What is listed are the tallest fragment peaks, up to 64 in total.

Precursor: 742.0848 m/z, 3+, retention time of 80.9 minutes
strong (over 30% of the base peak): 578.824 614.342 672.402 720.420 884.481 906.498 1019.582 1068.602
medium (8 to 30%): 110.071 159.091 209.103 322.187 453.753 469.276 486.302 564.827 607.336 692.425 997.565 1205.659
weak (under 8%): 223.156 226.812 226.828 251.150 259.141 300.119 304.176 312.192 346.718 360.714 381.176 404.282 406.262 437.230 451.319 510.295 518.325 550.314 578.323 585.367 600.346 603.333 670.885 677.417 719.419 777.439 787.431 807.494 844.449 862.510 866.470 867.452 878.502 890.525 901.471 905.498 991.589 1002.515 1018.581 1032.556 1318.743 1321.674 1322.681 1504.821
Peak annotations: 486.302 = y4; 585.367 = y5 +V; 672.402 = y6 +S; 787.431 = y7 +D; 884.481 = y8 +P; 997.565 = y9 +I; 1068.602 = y10 +A; 1205.659 = y11 +H; 603.333 = y11²⁺; 1318.743 = y12 +L; 1504.821 = y13 +W; 406.262 = b1 +(+304.21)-T; 550.314 = b3 +GS; 607.336 = b4 +G; 720.420 = b5 +I; 906.498 = b6 +W; 1019.582 = b7 +L; 578.824 = b8²⁺ +H; 614.342 = b9²⁺ +A; 670.885 = b10²⁺ +I; 259.141 = y2-NH3; 469.276 = y4-NH3; 866.470 = y8-H2O; 867.452 = y8-NH3; 692.425 = a5; 878.502 = a6; 991.589 = a7; 209.103 = HA internal; 223.156 = LH-CO internal; 251.150 = LH internal; 300.119 = PDS internal; 312.192 = PLT internal; 322.187 = LHA internal; 437.230 = WLH internal; 110.071 = immonium H; 159.091 = immonium W
Best hit: (+304.21)-TGSGIWLHAIPDSVPLTR (99%)
Molecular formula: C95[13C]7H163N25[15N]2O28
Calculated monoisotopic mass: 2223.2336 Da
Mass error: -0.5 ppm
Matched intensity: 86%
Bonds covered: 13 of 17
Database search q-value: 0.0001
From protein: Uncharacterized conserved (Bd1075, Q6MNZ7)
Protein's organism: Bdellovibrio bacteriovorus
Observed mass: 2223.233 Da

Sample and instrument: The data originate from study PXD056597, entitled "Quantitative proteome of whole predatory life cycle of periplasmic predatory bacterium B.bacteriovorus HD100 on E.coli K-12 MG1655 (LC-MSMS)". The sample material stems from Bdellovibrio bacteriovorus HD100. Proteins were cut into peptides with trypsin. MS/MS acquired on Orbitrap Fusion Lumos.